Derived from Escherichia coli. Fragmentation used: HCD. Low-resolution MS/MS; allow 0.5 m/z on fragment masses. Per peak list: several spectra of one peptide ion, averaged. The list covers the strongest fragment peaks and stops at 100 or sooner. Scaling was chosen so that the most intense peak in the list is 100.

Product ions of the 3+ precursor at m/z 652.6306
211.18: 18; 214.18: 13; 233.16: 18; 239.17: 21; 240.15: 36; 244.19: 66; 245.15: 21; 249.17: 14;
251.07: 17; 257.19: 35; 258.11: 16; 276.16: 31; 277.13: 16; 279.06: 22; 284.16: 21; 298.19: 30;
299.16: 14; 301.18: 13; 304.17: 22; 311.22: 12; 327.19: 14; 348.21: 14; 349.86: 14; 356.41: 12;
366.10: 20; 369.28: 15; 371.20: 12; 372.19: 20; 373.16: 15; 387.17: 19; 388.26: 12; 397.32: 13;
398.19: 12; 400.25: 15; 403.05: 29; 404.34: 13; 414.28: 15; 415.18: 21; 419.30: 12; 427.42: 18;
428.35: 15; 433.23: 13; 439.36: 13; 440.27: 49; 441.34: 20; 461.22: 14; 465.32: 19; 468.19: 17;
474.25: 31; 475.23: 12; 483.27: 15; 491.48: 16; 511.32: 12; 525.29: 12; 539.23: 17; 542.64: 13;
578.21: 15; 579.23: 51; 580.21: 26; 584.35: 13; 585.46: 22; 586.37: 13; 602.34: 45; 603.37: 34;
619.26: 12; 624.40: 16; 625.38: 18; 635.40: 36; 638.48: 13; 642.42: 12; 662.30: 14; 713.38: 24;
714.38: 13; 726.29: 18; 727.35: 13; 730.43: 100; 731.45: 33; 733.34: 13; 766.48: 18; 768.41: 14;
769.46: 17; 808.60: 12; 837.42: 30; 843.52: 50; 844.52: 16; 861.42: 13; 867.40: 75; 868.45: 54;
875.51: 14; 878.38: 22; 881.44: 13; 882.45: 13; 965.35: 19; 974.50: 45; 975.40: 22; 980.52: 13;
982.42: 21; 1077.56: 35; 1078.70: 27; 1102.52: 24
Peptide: M(ox)EGMNFQQMIQQAVER
How sure: moderate, 75%
Next best: MEGM(ox)NFQQMIQQAVER [very low, 25%]
Same sequence; the site is what is uncertain.
Source protein: Protein AsmA (asmA, P28249); Residues: 461-476
Ion assignments (top candidate): 304.17 [y(2)] | 474.25 [y(4)] | 475.23 [y(4) M+1] | 579.23 [b(5)] | 580.21 [b(5) M+1] | 584.35 [y(5)-H2O] | 602.34 [y(5)] | 713.38 [y(6)-NH3] | 714.38 [y(6)-NH3 M+1] | 726.29 [b(6)] | 730.43 [y(6)] | 731.45 [y(6) M+1] | 843.52 [y(7)] | 844.52 [y(7) M+1] | 974.50 [y(8)] | 975.40 [y(8) M+1] | 982.42 [b(8)] | 1102.52 [y(9)]